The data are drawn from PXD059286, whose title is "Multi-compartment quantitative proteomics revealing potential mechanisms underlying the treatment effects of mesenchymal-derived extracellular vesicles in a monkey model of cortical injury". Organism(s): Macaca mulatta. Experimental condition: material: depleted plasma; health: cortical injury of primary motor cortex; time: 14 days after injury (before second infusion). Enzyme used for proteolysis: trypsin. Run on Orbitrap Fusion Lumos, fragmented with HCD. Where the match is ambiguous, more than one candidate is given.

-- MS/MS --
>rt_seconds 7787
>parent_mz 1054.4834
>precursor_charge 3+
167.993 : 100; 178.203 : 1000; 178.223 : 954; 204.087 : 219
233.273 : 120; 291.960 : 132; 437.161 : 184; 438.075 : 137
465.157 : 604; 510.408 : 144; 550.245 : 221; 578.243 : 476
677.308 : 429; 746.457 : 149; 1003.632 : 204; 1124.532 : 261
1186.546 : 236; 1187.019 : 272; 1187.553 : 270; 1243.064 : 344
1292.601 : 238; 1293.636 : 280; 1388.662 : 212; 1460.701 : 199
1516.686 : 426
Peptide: C[+39.9949]SPHLVLSALMSDNHGATYAFSGTHYWR
P(correct): 35%
Fragment annotation:
y9: 1124.53
y11 +TY: 1388.66
y13 +GA: 1516.69
y21^2+: 1186.55
y22^2+ +L: 1243.06
y23^2+ +V: 1292.60
b4: 465.16
b5 +L: 578.24
b6 +V: 677.31
a4: 437.16
a5: 550.25